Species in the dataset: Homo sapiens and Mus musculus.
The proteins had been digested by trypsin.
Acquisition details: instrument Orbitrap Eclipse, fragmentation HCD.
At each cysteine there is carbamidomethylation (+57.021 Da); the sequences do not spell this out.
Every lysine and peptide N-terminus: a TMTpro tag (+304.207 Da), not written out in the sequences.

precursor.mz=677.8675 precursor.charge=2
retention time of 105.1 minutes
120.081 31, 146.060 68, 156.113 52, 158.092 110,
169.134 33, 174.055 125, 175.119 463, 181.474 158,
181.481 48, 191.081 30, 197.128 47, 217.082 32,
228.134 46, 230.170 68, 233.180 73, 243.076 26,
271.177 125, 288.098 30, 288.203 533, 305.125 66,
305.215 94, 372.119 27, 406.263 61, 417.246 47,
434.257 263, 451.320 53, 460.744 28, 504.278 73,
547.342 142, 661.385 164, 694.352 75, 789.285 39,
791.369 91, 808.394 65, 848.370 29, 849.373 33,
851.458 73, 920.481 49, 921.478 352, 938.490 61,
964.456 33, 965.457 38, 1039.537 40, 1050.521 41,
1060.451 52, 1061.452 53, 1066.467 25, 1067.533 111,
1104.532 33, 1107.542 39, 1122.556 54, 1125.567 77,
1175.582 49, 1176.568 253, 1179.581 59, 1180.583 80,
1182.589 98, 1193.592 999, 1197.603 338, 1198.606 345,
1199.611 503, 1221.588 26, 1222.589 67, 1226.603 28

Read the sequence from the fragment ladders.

Precursor m/z 677.8675, charge 2+, neutral mass 1353.720 Da.

y series, C-terminal end first, starting from the mass of water plus a proton (19.018):
y1 175.119: +156.101 = R
y2 288.203: +113.084 = L/I
y3 417.246: +129.043 = E
y4 504.278: +87.032 = S
y5 694.352: +190.074 = W(+3.99)
y6 808.394: +114.042 = N
y7 921.478: +113.084 = L/I
Between the last y ion and the whole peptide (MH+): 433.25 = E with the terminal +304.21

b series, N-terminal end first, starting from the mass of a proton (1.007):
b1 434.257: +433.250 = E with the terminal +304.21
b2 547.342: +113.085 = L/I
b3 661.385: +114.043 = N
b4 851.458: +190.073 = W(+3.99)
b5 938.490: +87.032 = S
b6 1067.533: +129.043 = E
Subtracting water and the last b ion from MH+: 269.18 = a gap, perhaps L/I + R

Peptide: ELNW(+3.99)SELR | calculated mass: 1353.721 Da. Caveat: nothing in these steps tells L from I.

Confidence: fairly confident, 90%
Fragment annotation: y(1)-NH3 = 158.09, y(1) = 175.12, y(2)-NH3 = 271.18, y(2) = 288.20, tag ion = 305.22, a(1) = 406.26, y(3) = 417.25, b(1) = 434.26, y(4) = 504.28, b(2) = 547.34, b(3) = 661.39, y(5) = 694.35, y(6)-NH3 = 791.37, y(6) = 808.39, b(4) = 851.46, b(5)-H2O = 920.48, y(7) = 921.48, b(5) = 938.49, a(6) = 1039.54, b(6) = 1067.53